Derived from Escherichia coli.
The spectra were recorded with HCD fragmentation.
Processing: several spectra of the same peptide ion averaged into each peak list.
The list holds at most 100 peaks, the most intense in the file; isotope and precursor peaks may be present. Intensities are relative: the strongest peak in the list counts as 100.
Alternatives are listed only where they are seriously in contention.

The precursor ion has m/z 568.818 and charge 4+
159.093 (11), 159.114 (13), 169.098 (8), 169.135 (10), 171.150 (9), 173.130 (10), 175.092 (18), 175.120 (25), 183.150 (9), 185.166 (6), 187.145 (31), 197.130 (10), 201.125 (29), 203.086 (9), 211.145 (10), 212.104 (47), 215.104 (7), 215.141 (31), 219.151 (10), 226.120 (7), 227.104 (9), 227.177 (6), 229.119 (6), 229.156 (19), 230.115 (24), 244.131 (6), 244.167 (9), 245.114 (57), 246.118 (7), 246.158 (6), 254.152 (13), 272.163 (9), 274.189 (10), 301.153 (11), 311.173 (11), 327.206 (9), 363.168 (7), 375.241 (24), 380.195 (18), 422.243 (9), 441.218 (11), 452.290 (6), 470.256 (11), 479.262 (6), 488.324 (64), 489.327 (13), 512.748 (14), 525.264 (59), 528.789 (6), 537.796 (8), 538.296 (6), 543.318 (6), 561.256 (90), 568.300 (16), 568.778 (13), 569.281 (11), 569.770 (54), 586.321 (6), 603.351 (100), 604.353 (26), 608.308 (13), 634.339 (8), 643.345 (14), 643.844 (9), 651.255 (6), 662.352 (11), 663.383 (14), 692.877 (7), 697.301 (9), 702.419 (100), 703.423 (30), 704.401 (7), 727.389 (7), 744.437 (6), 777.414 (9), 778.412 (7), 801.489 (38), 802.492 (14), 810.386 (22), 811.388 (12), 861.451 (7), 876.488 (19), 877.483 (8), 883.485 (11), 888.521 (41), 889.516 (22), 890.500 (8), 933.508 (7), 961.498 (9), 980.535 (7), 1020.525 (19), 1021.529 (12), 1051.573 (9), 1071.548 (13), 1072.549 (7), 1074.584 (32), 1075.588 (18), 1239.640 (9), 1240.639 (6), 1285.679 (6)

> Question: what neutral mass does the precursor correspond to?
Neutral mass: 2271.243 Da; formula: (m/z − 1.00728) × 4.

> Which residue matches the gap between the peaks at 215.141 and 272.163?
It works out to 57.022, which fits glycine (G) (residue mass 57.021).

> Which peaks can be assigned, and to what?
175.12,y1+ +R
274.19,y2+ +V
375.24,y3+ +T
488.32,y4+ +L
603.35,y5+ +D
702.42,y6+ +V
801.49,y7+ +V
888.52,y8+ +S
215.14,b2+ +LT
272.16,b3+ +G
777.41,b7+
876.49,b8+ +V
1074.58,b10+ +PT
537.80,b10++
586.32,b11++ +P
1285.68,b12+ +N
643.35,b12++
692.88,b13++ +V
197.13,b2-H2O+
254.15,b3-H2O+
528.79,b10-H2O++
634.34,b12-H2O++
727.39,b14-H2O++
187.15,a2+
244.17,a3+
173.13,internal TV-CO
175.09,internal MA-CO
201.13,internal TV
203.09,internal MA
212.10,internal PN
215.10,internal VD
229.12,internal DL
301.15,internal NVS
311.17,internal PNV
489.33,y4+ isotope
538.30,b10++ isotope
604.35,y5+ isotope
643.84,b12++ isotope
703.42,y6+ isotope
778.41,b7+ isotope
802.49,y7+ isotope
877.48,b8+ isotope
889.52,y8+ isotope
1075.59,b10+ isotope

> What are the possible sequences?
LTGMAFRVPTPNVSVVDLTVR
Confidence in the match: 99%

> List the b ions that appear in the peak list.
b2, b3, b7, b8, b10, b11, b12 and b13.

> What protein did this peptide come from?
Glyceraldehyde-3-phosphate dehydrogenase A (gapA, P0A9B2), residues 226 to 246.

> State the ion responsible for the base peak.
The ion y6+ gives the peak at m/z 702.419; it corresponds to the last 6 residues (VDLTVR), charge 1+.

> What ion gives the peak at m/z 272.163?
The ion b3+ accounts for m/z 272.163: the first 3 residues (LTG), charge 1+.